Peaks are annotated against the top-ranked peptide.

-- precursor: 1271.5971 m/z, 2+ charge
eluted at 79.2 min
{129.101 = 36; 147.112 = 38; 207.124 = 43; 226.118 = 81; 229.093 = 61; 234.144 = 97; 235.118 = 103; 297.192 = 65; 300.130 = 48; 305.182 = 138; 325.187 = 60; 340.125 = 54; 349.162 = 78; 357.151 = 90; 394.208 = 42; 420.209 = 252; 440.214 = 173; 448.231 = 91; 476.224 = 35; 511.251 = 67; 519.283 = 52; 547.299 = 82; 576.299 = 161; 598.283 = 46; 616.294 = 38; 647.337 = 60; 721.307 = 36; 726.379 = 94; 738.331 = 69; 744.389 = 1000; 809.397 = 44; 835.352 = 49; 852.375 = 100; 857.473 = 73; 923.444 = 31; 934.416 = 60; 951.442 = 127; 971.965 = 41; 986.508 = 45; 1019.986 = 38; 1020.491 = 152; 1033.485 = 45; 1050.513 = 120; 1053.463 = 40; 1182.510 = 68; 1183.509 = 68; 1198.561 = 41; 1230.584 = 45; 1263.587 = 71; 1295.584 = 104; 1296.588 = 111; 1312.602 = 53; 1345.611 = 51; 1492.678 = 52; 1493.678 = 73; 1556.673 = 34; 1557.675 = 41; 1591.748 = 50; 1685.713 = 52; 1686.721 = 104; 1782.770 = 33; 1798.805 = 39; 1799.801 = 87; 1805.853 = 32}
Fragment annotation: y1+ (147.112), y2+ (234.144), y3+ (305.182), y4+ (420.209), y6+ (576.299), y7+ (647.337), y8+ (744.389), y9+ (857.473), y10+ (986.508), y12+ (1230.584), y13+ (1345.611), y14+ (1492.678), y15+ (1591.748), y19++ (1019.986), b2+ (229.093), b3+ (300.130), b4+ (357.151), b7+ (738.331), b8+ (852.375), b9+ (951.442), b10+ (1050.513), b12+ (1312.602), b14+ (1556.673), b15+ (1685.713), b16+ (1798.805), y1-H2O+ (129.101), y8-H2O+ (726.379), b4-NH3+ (340.125), b7-NH3+ (721.307), b8-NH3+ (835.352), b9-NH3+ (934.416), b10-NH3+ (1033.485), b12-NH3+ (1295.584), a9+ (923.444), internal PH-CO (207.124), internal PAG (226.118), internal PH (235.118), internal PAGV (325.187), internal PHN (349.162), internal PAGVD (440.214), internal PHNV (448.231), internal PAGVDA (511.251), internal PHNVV (547.299), b12-NH3+ isotope (1296.588), y14+ isotope (1493.678), b14+ isotope (1557.675), b15+ isotope (1686.721)
Assignment: NNAGFPHNVVFDEDEIPAGVDASK (prob. 0.99)
Molecular formula: C111H164N30O39 | Monoisotopic mass: 2541.1772 Da | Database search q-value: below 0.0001 | Order taken from the database: P6-H7, E13-D14, G19-V20

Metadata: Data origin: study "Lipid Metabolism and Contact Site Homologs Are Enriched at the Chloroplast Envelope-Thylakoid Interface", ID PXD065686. Material from Lathyrus oleraceus was analysed. Experimental condition: material: chloroplast membrane fraction; extract: sucrose gradient membrane fraction, in-gel tryptic digest. Digestion enzyme: trypsin. Spectra from Orbitrap Eclipse.